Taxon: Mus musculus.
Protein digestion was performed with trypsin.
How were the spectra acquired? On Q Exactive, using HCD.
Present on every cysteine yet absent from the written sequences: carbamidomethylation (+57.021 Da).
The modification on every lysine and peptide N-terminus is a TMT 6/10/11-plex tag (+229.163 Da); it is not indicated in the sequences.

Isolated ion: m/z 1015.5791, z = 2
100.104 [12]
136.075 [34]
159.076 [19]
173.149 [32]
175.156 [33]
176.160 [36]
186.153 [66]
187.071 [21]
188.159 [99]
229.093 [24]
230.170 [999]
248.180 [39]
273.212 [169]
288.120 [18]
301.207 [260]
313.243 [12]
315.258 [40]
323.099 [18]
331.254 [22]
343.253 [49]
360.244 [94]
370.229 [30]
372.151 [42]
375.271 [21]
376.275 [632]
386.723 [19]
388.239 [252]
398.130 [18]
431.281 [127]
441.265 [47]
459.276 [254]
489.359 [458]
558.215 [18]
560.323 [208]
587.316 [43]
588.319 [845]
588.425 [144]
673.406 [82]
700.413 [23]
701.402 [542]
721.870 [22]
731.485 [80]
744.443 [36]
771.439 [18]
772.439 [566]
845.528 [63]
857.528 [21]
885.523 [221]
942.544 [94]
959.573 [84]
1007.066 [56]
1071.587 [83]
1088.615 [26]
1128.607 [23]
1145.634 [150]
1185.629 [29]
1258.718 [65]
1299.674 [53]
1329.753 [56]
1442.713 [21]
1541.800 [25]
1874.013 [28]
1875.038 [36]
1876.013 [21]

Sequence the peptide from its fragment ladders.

Precursor record: m/z 1015.5791 | charge 2+ | neutral mass 2029.144 Da.

y ladder, starting at 19.018 for water plus a proton, read from the C-terminus:
y1 376.275: +357.257 = K(+229.16)
y2 489.359: +113.084 = L/I
y3 588.425: +99.066 = V
y4 731.485: +143.060 = E(+14.02)
y5 845.528: +114.043 = N
y6 959.573: +114.045 = N
y7 1088.615: +129.042 = E
y8 1145.634: +57.019 = G
y9 1258.718: +113.084 = L/I
y10 1329.753: +71.035 = A
Delta mass, final y ion to intact peptide (MH+): 700.40 = a gap (residues unknown)

b-ion ladder, read starting at the N-terminus, from a single proton (1.007):
b1 301.207: +300.200 = A with the terminal +229.16
b2 388.239: +87.032 = S
b3 459.276: +71.037 = A
b4 588.319: +129.043 = E
b5 701.402: +113.083 = L/I
b6 772.439: +71.037 = A
b7 885.523: +113.084 = L/I
b8 942.544: +57.021 = G
b9 1071.587: +129.043 = E
b10 1185.629: +114.042 = N
b11 1299.674: +114.045 = N
b13 1541.800: +242.126 = tentatively E + L/I, order unknown
Mass difference, last b ion to MH+ minus H2O: 470.34 = tentatively K(+229.16) + L/I, order unknown

The peptide matched here is ASAELALGENNE(me)VLK; its mass is calculated as 2029.146 Da. Note that the steps do not separate L from I.

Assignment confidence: highly likely
Peak labels: y1 = 376.275; y2 = 489.359; y3 = 588.425; y4 = 731.485; y5 = 845.528; y6 = 959.573; y7 = 1088.615; y8 = 1145.634; y9 = 1258.718; y10 = 1329.753; b1 = 301.207; b2 = 388.239; b3 = 459.276; b4 = 588.319; b5 = 701.402; b6 = 772.439; b7 = 885.523; b8 = 942.544; b9 = 1071.587; b10 = 1185.629; b11 = 1299.674; b13 = 1541.800; y8-NH3 = 1128.607; b2-H2O = 370.229; b3-H2O = 441.265; a1 = 273.212; a2 = 360.244; a3 = 431.281; a4 = 560.323; a5 = 673.406; a6 = 744.443; a7 = 857.528; precursor-NH3^2 = 1007.066; int. SA = 159.076; int. GE = 187.071; int. NN = 229.093; int. SAE = 288.120; int. NNE(me) = 372.151; tag ion = 230.170